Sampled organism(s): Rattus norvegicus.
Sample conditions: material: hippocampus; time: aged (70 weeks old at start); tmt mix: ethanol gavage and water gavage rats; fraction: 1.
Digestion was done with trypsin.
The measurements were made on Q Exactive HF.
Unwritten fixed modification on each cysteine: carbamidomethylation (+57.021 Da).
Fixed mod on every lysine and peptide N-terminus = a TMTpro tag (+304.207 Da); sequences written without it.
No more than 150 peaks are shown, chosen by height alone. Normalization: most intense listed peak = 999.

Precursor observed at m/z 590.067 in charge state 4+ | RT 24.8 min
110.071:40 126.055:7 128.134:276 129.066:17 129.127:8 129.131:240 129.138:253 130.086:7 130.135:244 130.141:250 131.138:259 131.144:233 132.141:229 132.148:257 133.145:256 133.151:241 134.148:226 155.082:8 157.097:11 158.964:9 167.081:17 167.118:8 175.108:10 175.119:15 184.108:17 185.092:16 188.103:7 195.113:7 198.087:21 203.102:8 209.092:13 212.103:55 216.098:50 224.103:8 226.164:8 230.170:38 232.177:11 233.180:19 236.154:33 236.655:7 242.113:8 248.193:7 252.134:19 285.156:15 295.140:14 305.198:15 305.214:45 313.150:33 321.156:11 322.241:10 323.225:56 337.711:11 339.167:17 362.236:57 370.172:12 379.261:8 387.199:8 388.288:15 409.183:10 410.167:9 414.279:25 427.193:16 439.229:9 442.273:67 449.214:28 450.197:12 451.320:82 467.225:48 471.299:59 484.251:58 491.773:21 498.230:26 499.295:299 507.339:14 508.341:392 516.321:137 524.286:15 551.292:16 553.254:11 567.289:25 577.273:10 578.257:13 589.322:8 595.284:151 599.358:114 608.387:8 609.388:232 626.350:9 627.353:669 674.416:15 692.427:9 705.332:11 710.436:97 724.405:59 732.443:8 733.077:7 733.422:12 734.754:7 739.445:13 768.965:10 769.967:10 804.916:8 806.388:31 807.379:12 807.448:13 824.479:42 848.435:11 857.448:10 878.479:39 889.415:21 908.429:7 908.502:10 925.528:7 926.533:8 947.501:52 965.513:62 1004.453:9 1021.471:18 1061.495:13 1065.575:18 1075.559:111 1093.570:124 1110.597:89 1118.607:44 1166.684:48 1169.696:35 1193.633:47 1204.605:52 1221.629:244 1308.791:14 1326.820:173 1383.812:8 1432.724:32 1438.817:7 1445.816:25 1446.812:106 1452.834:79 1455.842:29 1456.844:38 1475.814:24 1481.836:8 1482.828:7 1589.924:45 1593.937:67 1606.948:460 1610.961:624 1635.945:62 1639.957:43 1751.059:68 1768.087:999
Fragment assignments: 451.320 -> y1+ +K, 226.164 -> y1++, 508.341 -> y2+ +G, 609.388 -> y3+ +T, 305.198 -> y3++, 710.436 -> y4+ +T, 824.479 -> y5+ +N, 925.528 -> y6+ +T, 362.236 -> b1+ +G, 499.295 -> b2+ +H, 627.353 -> b3+ +Q, 724.405 -> b4+ +P, 878.479 -> b6+ +PG, 965.513 -> b7+ +S, 1093.570 -> b8+ +Q, 1221.629 -> b9+ +Q, 1432.724 -> b11+ +PN, 692.427 -> y4-H2O+, 807.448 -> y5-NH3+, 908.502 -> y6-NH3+, 1118.607 -> y8-H2O+, 947.501 -> b7-H2O+, 1075.559 -> b8-H2O+, 1204.605 -> b9-NH3+, 471.299 -> a2+, 599.358 -> a3+, 1065.575 -> a8+, 1193.633 -> a9+, 224.103 -> int. PGS-H2O, 242.113 -> int. PGS, 252.134 -> int. PPG, 295.140 -> int. PNT-H2O, 313.150 -> int. PNT, 339.167 -> int. PPGS, 370.172 -> int. PGSQ, 427.193 -> int. PNTN, 467.225 -> int. PPGSQ, 498.230 -> int. PGSQQ, 595.284 -> int. PPGSQQ, 110.071 -> immonium H, 305.214 -> intact tag, 128.134 -> reporter ion, 129.127 -> reporter ion, 129.131 -> reporter ion, 129.138 -> reporter ion, 130.135 -> reporter ion, 130.141 -> reporter ion, 131.138 -> reporter ion, 131.144 -> reporter ion, 132.141 -> reporter ion, 132.148 -> reporter ion, 133.145 -> reporter ion, 133.151 -> reporter ion, 134.148 -> reporter ion, 926.533 -> y6+ 13C
Proposed peptide: GHQPPGSQQPNTNTTGK
Est. probability: 0.99
Calculated mass: 2356.2381 Da
Bonds covered: 14 of 16
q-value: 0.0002
Protein match: ubiquitinyl hydrolase 1 (Usp31, D3ZU27)
Protein positions: 1271-1287
Organism: Rattus norvegicus
Measured neutral mass: 2356.239 Da